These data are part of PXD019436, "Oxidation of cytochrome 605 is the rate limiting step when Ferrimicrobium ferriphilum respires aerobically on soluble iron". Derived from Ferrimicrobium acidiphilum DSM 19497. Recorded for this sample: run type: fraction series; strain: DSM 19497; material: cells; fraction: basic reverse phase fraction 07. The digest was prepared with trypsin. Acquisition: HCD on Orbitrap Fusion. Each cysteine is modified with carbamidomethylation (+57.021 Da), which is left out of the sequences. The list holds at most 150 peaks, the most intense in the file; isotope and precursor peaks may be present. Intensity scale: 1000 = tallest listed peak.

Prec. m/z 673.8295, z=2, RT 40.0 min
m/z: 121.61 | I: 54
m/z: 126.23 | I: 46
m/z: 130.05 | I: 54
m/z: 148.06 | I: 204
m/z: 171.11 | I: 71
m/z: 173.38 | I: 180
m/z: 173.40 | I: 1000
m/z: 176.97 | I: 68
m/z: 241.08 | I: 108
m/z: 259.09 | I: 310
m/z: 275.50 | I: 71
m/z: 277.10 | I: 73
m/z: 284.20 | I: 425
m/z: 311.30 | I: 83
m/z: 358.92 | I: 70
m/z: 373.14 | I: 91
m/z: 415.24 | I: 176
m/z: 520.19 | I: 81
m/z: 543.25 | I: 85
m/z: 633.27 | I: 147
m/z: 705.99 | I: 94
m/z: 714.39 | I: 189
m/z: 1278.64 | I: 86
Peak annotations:
148.06  y1
277.10  y2
520.19  y5
633.27  y6
171.11  b2
284.20  b3
415.24  b4
714.39  b7
130.05  y1-H2O
259.09  y2-H2O
373.14  int(GGEE)
Sequence: AVLMIGEIGGEEE
Assignment confidence: 99%
PTMs: none | Monoisotopic mass: 1345.6435 Da | Intensity explained: 48% | Bond coverage: 7 of 12 | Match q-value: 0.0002 | Neutral mass: 1345.644 Da | Cleavage: one end was not made by the enzyme